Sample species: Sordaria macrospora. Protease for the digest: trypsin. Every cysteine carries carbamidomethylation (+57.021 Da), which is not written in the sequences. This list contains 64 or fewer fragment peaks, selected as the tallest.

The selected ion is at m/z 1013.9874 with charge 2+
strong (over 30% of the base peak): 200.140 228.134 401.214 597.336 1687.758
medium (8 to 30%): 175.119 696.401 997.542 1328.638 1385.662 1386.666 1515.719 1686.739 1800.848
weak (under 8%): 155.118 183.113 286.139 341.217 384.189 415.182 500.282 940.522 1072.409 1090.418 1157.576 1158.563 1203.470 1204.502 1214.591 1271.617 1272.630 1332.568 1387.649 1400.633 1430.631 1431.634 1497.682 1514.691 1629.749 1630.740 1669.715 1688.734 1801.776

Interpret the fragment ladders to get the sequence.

At charge 2+, a precursor m/z of 1013.9874 gives a neutral mass of 2025.960 Da.

The y series is read from the C-terminus and starts from water plus a proton (19.018):
y1 175.119: +156.101 = R
y3 401.214: +226.095 = maybe E + P; order not shown
y4 500.282: +99.068 = V
y5 597.336: +97.054 = P
y6 696.401: +99.065 = V
y8 940.522: +244.121 = maybe F + P, or L/I + M; order not shown
y9 997.542: +57.020 = G
y10 1157.576: +160.034 = C(+57.02)
y11 1214.591: +57.015 = G
y12 1271.617: +57.026 = G
y13 1328.638: +57.021 = G
y14 1385.662: +57.024 = G
y15 1514.691: +129.029 = E
y17 1686.739: +172.048 = maybe D + G; order not shown
What is left from the last y ion to MH+: 340.23 = an unassigned stretch

b ions, from the N-terminus, starting at a proton (1.007):
b2 228.134: +227.127 = maybe A + R, or L/I + N, or Q + V; order not shown
b3 341.217: +113.083 = L/I
b? 1430.631: +1089.414 = an unassigned stretch

Partial sequence: [gap 227.127]L[gap 172.048]EGGGGCG[gap 244.121]VPV[gap 226.095]R. Read L as L or I.

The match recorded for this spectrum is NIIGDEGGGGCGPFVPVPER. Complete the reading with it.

Gap 227.127 -> NI (227.127)
Gap 172.048 -> GD (172.048)
Gap 244.121 -> PF (244.121)
Gap 226.095 -> PE (226.095)
The peptide's calculated mass is 2025.958 Da.

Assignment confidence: high
Assigned peaks: 175.119 y1 | 401.214 y3 | 500.282 y4 | 597.336 y5 | 696.401 y6 | 940.522 y8 | 997.542 y9 | 1157.576 y10 | 1214.591 y11 | 1271.617 y12 | 1328.638 y13 | 1385.662 y14 | 1514.691 y15 | 1686.739 y17 | 228.134 b2 | 341.217 b3 | 1430.631 b15 | 384.189 y3-NH3 | 1497.682 y15-NH3 | 1669.715 y17-NH3 | 200.140 a2 | 286.139 internal IGD | 415.182 internal IGDE | 1386.666 y14+i